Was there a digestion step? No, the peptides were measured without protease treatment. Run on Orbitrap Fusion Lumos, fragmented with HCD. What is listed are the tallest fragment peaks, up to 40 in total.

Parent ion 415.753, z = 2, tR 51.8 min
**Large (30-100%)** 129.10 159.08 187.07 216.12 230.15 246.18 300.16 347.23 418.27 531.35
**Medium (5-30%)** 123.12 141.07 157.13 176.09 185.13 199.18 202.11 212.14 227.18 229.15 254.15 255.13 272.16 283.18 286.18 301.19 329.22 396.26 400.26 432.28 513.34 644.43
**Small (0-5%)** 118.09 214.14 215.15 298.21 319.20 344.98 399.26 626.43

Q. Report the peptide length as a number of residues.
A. Residues: 8.

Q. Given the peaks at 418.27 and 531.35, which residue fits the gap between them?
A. The step is 113.08; leucine or isoleucine (L/I) has residue mass 113.08 and matches it.

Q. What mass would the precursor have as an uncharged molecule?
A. Computed: 829.491 Da. Method: (m/z − 1.00728) × 2.

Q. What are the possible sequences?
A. DAILATKV (confidence 0.99)

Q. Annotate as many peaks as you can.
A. y1 (118.09); internal-AI-CO (157.13); a2 (159.08); internal-AI (185.13); b2 (187.07); internal-IL-CO (199.18); internal-TK-H2O (212.14); internal-IL (227.18); y2-NH3 (229.15); internal-TK (230.15); y2 (246.18); a3 (272.16); internal-ATK-H2O (283.18); internal-LAT (286.18); internal-AIL (298.21); b3 (300.16); internal-ATK (301.19); y3-H2O (329.22); y3 (347.23); internal-ILAT (399.26); y4-H2O (400.26); y4 (418.27); y5-H2O (513.34); y5 (531.35); y6-H2O (626.43); y6 (644.43)

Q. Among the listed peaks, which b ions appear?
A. b2 and b3.